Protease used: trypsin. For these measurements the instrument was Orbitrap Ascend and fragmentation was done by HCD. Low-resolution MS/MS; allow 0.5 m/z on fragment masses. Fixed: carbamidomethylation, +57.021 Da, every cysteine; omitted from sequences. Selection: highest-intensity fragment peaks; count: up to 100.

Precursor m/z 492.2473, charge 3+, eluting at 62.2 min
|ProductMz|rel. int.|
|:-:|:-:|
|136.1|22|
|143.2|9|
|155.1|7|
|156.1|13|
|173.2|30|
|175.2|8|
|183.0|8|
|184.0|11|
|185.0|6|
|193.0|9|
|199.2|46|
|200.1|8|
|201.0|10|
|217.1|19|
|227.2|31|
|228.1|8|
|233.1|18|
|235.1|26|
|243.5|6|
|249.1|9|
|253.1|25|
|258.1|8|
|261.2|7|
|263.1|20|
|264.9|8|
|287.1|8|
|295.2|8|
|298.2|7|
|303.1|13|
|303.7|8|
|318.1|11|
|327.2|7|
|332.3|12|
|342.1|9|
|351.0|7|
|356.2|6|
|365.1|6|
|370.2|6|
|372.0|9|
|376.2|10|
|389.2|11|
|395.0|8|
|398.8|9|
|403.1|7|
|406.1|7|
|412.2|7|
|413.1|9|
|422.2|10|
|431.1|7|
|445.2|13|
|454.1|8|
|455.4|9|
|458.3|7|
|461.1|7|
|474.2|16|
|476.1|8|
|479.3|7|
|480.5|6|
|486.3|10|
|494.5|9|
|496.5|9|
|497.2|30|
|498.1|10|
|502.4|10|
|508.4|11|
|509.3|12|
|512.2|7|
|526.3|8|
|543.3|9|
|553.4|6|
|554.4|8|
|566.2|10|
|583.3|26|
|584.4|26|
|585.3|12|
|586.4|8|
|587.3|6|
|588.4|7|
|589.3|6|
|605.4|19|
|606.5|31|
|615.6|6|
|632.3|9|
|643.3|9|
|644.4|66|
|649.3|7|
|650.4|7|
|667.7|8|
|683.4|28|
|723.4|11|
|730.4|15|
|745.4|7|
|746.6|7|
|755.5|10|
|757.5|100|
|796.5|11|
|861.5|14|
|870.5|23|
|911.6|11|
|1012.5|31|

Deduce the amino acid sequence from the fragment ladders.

The uncharged mass of the precursor at m/z 492.2473 (3+) is 1473.720 Da.

Stepping through the y ions from the C-terminus, beginning from water plus a proton (19.018):
y? 155.1: +136.1 = unidentified residues
y? 318.1: +163.0 = Y
y? 455.4: +137.3 = H
y? 584.4: +129.0 = E
y? 683.4: +99.0 = V
y? 796.5: +113.1 = L/I
y? 911.6: +115.1 = D
y? 1012.5: +100.9 = T
From the last y ion up to MH+: 462.2 = unidentified residues

That gives (462.2 Da)TDLVEHY(136.1 Da); these steps do not settle the rest. Mass does not tell L from I, so L stands for either.

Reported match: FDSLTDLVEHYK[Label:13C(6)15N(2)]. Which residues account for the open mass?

462.2: FDSL, 462.211 by calculation
136.1: K[Label:13C(6)15N(2)], 136.109 by calculation
Calculated mass 1473.723 Da; observed 1473.720 Da.

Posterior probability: 99%
Ions assigned:
y1	155.1
y2	318.1
y3	455.4
y4	584.4
y5	683.4
y6	796.5
y6^2	398.8
y7	911.6
y8	1012.5
y9^3	376.2
y10^2	606.5
b2	263.1
b4-18	445.2
a2	235.1
imm Y	136.1
y4 isotope	585.3